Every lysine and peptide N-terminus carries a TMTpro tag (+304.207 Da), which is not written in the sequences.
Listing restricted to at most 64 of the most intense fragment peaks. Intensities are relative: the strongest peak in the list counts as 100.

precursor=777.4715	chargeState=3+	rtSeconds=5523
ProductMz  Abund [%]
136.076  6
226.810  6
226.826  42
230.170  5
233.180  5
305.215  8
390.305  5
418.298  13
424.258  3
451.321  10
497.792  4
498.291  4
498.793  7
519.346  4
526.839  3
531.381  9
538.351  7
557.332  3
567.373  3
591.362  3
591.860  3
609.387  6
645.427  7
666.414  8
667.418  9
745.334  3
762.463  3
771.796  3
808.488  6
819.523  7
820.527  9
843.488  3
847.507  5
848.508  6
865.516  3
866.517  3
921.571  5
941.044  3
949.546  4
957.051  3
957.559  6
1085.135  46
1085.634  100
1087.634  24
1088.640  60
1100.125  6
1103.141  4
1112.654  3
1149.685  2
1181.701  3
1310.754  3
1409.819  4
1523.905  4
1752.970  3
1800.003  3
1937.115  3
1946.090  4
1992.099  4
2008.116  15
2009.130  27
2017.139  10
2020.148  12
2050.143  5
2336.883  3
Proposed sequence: LINYLVEEFKK, carrying a sodium ion in place of a proton (+21.982 Da) at an undetermined site (confidence 40%); alternatively another sequence or form (confidence 60%)
Measured neutral mass: 2329.393 Da
Peaks accounted for:
  136.08 immonium Y
  305.22 tag ion
  390.31 a(1)
  418.30 b(1)
  451.32 y(1)
  531.38 b(2)
  591.36 y(4)++
  591.86 y(4)++ isotope
  645.43 b(3)
  771.80 precursor-NH3+++
  808.49 b(4)
  843.49 y(8)++
  921.57 b(5)
  957.05 y(10)++
  957.56 y(10)++ isotope
  1149.69 b(7)
  1181.70 y(4)
  1310.75 y(5)
  1409.82 y(6)
  1800.00 y(9)

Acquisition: Digestion of the proteins employed trypsin. Measurements were performed with Orbitrap Fusion Lumos as the instrument.